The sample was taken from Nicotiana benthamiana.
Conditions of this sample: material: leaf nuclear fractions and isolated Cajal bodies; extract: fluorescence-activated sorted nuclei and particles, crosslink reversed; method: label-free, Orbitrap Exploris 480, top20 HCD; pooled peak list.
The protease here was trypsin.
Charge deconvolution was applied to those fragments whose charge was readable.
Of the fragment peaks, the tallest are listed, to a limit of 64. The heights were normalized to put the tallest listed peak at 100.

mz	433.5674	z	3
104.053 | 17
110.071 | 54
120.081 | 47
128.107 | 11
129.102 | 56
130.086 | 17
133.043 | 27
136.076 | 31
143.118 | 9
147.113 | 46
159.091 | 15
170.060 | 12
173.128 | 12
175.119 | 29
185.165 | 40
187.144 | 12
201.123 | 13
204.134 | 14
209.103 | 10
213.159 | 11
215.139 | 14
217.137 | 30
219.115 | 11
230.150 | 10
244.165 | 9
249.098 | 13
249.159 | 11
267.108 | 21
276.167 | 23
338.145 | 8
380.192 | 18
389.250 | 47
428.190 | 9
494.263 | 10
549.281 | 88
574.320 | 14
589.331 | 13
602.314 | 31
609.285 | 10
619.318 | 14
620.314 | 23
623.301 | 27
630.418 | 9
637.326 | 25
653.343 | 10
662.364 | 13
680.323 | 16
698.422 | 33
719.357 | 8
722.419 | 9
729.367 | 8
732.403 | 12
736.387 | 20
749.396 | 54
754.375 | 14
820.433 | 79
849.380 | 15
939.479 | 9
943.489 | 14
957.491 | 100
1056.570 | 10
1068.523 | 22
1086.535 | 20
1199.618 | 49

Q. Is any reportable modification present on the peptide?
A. Yes, specifically carbamidomethylation on C8.

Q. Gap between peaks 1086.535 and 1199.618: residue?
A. For a gap of 113.083, the match is leucine or isoleucine (L/I), with residue mass 113.084.

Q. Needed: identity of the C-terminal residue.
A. R, that is, arginine.

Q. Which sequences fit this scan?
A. VLEHASIC[Carbamidomethyl]LTR [0.99]

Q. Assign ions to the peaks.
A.
110.071	imm H
133.043	imm C(cam)
173.128	int. SI-CO
175.119	y1
185.165	a2
187.144	int. LT-CO
201.123	int. SI
209.103	int. HA
213.159	b2
215.139	int. LT
249.098	int. EH-H2O
267.108	int. EH
276.167	y2
338.145	int. EHA
380.192	int. LEH
389.250	y3
549.281	y4
619.318	b6-H2O
637.326	b6
662.364	y5
732.403	b7-H2O
749.396	y6
820.433	y7
939.479	y8-H2O
957.491	y8
1068.523	y9-H2O
1086.535	y9
1199.618	y10

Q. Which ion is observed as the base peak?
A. m/z 957.491 represents y8, namely the last 8 residues (HASICLTR), charge 1+.